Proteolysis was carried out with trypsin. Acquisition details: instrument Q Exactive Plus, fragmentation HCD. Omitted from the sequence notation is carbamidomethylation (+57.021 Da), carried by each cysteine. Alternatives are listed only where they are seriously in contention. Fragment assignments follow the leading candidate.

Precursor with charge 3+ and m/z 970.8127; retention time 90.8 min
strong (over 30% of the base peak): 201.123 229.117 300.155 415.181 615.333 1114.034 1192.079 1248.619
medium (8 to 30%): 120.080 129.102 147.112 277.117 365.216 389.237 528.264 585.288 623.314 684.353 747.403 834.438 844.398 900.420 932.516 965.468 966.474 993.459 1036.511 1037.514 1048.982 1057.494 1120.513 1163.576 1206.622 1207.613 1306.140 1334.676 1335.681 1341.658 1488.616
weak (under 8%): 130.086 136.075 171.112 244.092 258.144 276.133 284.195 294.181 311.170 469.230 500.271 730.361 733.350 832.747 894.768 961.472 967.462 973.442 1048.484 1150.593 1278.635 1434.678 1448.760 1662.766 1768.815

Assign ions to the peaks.
147.112 y1 | 389.237 y3 | 615.333 y5 | 730.361 y6 | 844.398 y7 | 973.442 y8 | 1120.513 y9 | 1434.678 y12 | 1662.766 y14 | 900.420 y15++ | 993.459 y16++ | 1057.494 y17++ | 1114.034 y18++ | 1163.576 y19++ | 1192.079 y20++ | 1306.140 y22++ | 1341.658 y23++ | 894.768 y23+++ | 229.117 b2 | 300.155 b3 | 415.181 b4 | 528.264 b5 | 585.288 b6 | 684.353 b7 | 1248.619 b11 | 129.102 y1-H2O | 130.086 y1-NH3 | 258.144 y2-H2O | 500.271 y4-H2O | 1048.484 y17-H2O++ | 1048.982 y17-NH3++ | 201.123 a2 | 171.112 internal LG | 244.092 internal EN | 277.117 internal FE | 469.230 internal PELE | 120.080 Imm-F

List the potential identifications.
* DLADLGVLQWHLDADKFENDPELEK	0.99